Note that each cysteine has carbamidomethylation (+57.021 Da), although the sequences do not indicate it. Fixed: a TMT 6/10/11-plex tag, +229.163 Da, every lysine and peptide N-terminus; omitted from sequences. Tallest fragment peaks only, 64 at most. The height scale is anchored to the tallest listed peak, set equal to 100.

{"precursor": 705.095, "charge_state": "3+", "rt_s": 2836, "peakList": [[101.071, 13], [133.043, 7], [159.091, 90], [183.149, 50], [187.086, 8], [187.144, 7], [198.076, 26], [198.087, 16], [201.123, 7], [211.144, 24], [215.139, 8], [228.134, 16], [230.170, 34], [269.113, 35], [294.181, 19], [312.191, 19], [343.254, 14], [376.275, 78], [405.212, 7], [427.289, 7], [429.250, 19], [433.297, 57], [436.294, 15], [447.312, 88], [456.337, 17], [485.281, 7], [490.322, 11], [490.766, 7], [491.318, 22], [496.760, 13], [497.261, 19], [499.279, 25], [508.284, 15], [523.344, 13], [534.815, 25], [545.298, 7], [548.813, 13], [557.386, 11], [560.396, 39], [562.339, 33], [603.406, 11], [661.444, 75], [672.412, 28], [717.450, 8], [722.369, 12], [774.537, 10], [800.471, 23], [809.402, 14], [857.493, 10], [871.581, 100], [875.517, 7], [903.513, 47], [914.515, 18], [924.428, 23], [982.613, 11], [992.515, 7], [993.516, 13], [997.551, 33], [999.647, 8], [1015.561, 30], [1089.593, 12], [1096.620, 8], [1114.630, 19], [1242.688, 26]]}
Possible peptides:
  LLTDQGGTVQPITLAK [very strong]
Modifications: only the fixed ones; Share of listed intensity explained: 59%; Residues the ladder does not order: P11-I12
Fragment assignments: y1 376.275 | y2 447.312 | y3 560.396 | y4 661.444 | y6 871.581 | y6²⁺ 436.294 | y7 999.647 | b1 343.254 | b2 456.337 | b3 557.386 | b4 672.412 | b5 800.471 | b6 857.493 | b7 914.515 | b8 1015.561 | b9 1114.630 | b10 1242.688 | y6-H2O²⁺ 427.289 | y7-NH3 982.613 | y7-H2O²⁺ 491.318 | b8-H2O 997.551 | b9-H2O 1096.620 | int. PI-CO 183.149 | int. LT-CO 187.144 | int. TV 201.123 | int. PI 211.144 | int. LT 215.139 | int. VQ 228.134 | int. PIT-H2O 294.181 | int. PIT 312.191 | immonium Q 101.071 | tag ion 230.170
Further peaks fit a co-eluting peptide: LFINGEWVDSCEGK (3+), giving y2 433.297 | b2 490.322 | y3 562.339 | b3 603.406 | b4 717.450 | y4 722.369 | y5 809.402 | b6 903.513 | y6 924.428 | b7 1089.593

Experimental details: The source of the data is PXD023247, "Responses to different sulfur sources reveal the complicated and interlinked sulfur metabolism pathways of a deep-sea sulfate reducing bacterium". Origin (species): Oceanidesulfovibrio marinus. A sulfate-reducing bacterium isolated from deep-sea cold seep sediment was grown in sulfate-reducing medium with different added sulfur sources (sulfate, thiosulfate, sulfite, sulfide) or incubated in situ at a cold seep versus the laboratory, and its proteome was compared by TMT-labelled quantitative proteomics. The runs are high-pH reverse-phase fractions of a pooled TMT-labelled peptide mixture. Experimental condition: run type: fraction series; strain: CS1; material: cells. Enzymatic digestion was performed using trypsin. Spectra were acquired by HCD fragmentation; the instrument was Q Exactive Plus.